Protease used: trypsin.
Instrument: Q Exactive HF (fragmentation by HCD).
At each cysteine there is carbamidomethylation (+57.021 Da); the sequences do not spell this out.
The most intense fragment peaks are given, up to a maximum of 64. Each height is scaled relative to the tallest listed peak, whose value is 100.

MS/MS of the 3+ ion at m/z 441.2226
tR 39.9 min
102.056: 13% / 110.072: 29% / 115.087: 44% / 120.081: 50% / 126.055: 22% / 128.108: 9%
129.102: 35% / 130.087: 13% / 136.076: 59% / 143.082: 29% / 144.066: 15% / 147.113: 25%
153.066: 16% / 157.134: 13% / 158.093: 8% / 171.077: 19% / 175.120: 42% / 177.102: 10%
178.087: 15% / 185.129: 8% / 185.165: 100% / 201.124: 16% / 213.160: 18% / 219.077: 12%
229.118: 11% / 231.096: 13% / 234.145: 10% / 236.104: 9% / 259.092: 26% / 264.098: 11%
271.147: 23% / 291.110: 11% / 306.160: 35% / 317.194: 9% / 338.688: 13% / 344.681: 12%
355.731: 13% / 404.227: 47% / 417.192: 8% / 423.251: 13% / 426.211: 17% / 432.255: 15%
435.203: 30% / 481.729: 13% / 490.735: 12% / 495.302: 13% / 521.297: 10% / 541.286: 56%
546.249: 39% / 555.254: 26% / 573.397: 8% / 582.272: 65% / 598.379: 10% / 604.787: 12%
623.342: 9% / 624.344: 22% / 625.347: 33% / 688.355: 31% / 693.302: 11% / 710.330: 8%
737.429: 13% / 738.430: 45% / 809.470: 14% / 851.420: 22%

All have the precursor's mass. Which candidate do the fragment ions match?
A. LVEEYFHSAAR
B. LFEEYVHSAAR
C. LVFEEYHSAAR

A
Number of matched b and y ions: 13 for A, 6 for B and 10 for C.

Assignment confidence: 99%
Interpreted peaks:
185.165 a2
136.076 imm. Y
541.286 y5
120.081 imm. F
404.227 y4
115.087 internal AA-CO
175.120 y1
546.249 y9-H2O²⁺
688.355 y6
110.072 imm. H
143.082 internal AA
259.092 internal EE
555.254 y9²⁺
271.147 y5²⁺
851.420 y7
213.160 b2
426.211 y7²⁺
201.124 internal VE-CO
102.056 imm. E
481.729 y8-H2O²⁺
231.096 internal EE-CO
490.735 y8²⁺
604.787 y10²⁺
344.681 y6²⁺
229.118 internal VE
317.194 y3
158.093 y1-NH3